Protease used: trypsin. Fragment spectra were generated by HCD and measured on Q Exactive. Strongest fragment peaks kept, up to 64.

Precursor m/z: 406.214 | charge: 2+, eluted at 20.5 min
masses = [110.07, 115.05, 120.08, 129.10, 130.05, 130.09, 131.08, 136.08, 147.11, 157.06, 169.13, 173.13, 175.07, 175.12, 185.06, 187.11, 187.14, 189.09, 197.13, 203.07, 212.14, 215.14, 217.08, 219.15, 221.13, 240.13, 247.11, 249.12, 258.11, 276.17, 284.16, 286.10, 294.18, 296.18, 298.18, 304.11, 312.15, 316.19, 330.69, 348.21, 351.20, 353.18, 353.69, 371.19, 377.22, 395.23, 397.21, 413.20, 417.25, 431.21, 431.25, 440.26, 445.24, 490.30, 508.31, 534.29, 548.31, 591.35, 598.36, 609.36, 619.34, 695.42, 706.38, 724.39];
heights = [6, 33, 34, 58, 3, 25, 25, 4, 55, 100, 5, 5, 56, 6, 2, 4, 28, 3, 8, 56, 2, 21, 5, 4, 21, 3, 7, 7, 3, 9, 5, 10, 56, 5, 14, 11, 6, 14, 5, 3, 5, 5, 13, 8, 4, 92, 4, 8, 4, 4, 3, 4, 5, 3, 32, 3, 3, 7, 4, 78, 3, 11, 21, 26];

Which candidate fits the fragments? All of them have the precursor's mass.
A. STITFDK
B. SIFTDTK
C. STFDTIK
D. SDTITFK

D - SDTITFK.

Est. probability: 99%
Ion assignments:
ion	m/z
y1	147.11
y2	294.18
y3	395.23
y4	508.31
y5	609.36
y6	724.39
b2	203.07
b3	304.11
y1-H2O	129.10
y1-NH3	130.09
y2-H2O	276.17
y3-H2O	377.22
y4-H2O	490.30
y5-H2O	591.35
y5-H2O 2+	296.18
y6-H2O	706.38
y6-H2O 2+	353.69
b2-H2O	185.06
b3-H2O	286.10
a2	175.07
parent-H2O 2+	397.21
internal-TI-CO	187.14
internal-DT-CO	189.09
internal-TI-H2O	197.13
internal-TI	215.14
internal-DT	217.08
internal-TF-CO	221.13
internal-TF	249.12
internal-TIT-H2O	298.18
internal-TIT	316.19
internal-DTIT	431.21
Imm-F	120.08